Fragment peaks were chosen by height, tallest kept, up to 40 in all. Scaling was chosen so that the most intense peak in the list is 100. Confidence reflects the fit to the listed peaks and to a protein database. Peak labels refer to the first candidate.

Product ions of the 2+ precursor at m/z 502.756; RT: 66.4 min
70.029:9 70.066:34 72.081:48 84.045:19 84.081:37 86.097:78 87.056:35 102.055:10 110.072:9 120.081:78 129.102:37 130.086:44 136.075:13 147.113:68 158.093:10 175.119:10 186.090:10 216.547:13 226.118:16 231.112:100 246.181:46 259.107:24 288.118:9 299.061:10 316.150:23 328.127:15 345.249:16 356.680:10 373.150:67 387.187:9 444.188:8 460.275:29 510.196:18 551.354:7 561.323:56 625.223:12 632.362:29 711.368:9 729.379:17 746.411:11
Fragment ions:
y(1) 147.113
y(2) 246.181
y(3) 345.249
y(4) 460.275
y(5) 561.323
y(6) 632.362
b(2) 259.107
b(3) 373.150
b(4) 444.188
y(1)-H2O 129.102
y(1)-NH3 130.086
y(7)-NH3 729.379
a(1) 84.045
a(2) 231.112
internal ATD 288.118
internal TDV 316.150
internal ATDV 387.187
imm V 72.081
imm K-NH3 84.081
imm N 87.056
imm F 120.081
Peptide: (pyro)-QFNATDVVK
Chance of being right: 0.99
PTMs: cyclisation to pyroglutamate on the N-terminus | Chemical formula: C45H69N11O15 | Share of listed intensity explained: 72% | Cleavages seen: 7 of 8 | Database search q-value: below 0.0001 | Protein match: Phosphoglucomutase (IGS65_002860, A0AAX1K4R5) | Residues: 486-494 | Species: Streptococcus mutans | Neutral mass: 1003.497 Da | Order not fixed by the main ion series: Q1-F2

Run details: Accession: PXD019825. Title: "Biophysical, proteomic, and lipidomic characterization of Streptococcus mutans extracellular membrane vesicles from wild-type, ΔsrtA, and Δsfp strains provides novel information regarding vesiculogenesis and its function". Sample: Streptococcus mutans serotype C. Conditions of this sample: material: cytoplasmic membrane; medium: Terleckyj defined medium; genotype: wild type. The peptides come from proteins digested with trypsin. Note that the instrument was Q Exactive HF.